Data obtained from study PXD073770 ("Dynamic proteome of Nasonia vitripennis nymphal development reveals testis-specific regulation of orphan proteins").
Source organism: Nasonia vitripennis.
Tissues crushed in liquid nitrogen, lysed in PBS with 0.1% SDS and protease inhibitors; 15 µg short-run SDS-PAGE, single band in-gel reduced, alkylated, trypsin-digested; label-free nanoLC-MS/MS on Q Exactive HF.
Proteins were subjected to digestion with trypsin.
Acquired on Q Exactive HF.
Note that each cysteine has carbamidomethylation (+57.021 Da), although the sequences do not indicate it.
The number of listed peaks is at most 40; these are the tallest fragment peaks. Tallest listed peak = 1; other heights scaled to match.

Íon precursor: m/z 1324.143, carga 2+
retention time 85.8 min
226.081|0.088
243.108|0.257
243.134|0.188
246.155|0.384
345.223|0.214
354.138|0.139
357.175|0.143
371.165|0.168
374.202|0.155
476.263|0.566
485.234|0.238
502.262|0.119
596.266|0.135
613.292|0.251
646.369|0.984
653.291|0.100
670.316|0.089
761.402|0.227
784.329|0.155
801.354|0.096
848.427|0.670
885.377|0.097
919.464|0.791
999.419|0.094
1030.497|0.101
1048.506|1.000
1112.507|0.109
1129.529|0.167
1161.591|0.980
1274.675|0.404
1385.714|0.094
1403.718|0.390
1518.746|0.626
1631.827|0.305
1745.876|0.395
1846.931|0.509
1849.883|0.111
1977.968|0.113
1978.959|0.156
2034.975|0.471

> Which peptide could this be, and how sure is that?
IENQQGMTNLDEIIEASDGIMVAR
P(correct): 99%

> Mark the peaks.
1048.506 y_10 | 646.369 y_6 | 1161.591 y_11 | 919.464 y_9 | 848.427 y_8 | 1518.746 y_14 | 476.263 y_4 | 1846.931 y_17 | 2034.975 y_19 | 1274.675 y_12 | 1745.876 y_16 | 1403.718 y_13 | 246.155 y_2 | 1631.827 y_15 | 243.108 NQ internal | 613.292 b_5 | 485.234 b_4 | 761.402 y_7 | 345.223 y_3 | 243.134 b_2 | 371.165 NQQ internal | 1129.529 b_10 | 1978.959 y_18 iso1 | 784.329 b_7-NH3 | 357.175 b_3 | 596.266 b_5-NH3 | 1977.968 y_18 | 1112.507 b_10-NH3 | 1030.497 y_10-H2O | 653.291 b_6-NH3 | 885.377 b_8-NH3 | 801.354 b_7 | 999.419 b_9-NH3 | 1385.714 y_13-H2O | 670.316 b_6

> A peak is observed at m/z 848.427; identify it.
m/z 848.427 is y_8: the last 8 residues (SDGIMVAR), charge 1+.